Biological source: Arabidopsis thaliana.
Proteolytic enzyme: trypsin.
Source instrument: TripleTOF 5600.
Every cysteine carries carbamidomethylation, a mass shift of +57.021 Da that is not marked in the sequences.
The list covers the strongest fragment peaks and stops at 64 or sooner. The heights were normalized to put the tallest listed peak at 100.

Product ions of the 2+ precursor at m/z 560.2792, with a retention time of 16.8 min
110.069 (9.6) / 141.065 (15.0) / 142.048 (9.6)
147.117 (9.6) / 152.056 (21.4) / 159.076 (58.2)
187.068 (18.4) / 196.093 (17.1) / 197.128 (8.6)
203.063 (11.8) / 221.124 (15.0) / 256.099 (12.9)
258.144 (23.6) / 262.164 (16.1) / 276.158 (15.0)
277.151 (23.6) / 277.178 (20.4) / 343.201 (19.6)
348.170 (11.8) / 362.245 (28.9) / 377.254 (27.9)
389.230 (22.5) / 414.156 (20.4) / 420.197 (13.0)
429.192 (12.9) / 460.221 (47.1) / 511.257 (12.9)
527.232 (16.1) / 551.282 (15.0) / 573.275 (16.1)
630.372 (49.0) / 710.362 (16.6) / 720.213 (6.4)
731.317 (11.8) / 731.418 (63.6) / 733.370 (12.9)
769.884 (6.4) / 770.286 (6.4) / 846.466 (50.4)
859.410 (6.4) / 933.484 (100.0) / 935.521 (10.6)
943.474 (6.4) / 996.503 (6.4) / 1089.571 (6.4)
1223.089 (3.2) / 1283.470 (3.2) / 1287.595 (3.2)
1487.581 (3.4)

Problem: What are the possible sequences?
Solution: DASDTAGLLEK
Confidence: very high
Other candidates: n/a

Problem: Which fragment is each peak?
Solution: 159.076 (a2+), 187.068 (b2+), 203.063 (internal-SD), 258.144 (y2-H2O+), 276.158 (y2+), 551.282 (precursor-H2O++), 630.372 (y6+), 731.317 (b8+), 731.418 (y7+), 846.466 (y8+), 933.484 (y9+)

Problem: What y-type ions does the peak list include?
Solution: y2, y6, y7, y8 and y9.

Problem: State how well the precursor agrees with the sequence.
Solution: Computed m/z 560.2800, giving -1.5 ppm error.

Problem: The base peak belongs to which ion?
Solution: mz=933.484; ion=y9+; description=the last 9 residues (SDTAGLLEK), charge 1+

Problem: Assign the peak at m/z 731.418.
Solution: For m/z 731.418, the assignment is y7+: the last 7 residues (TAGLLEK), charge 1+.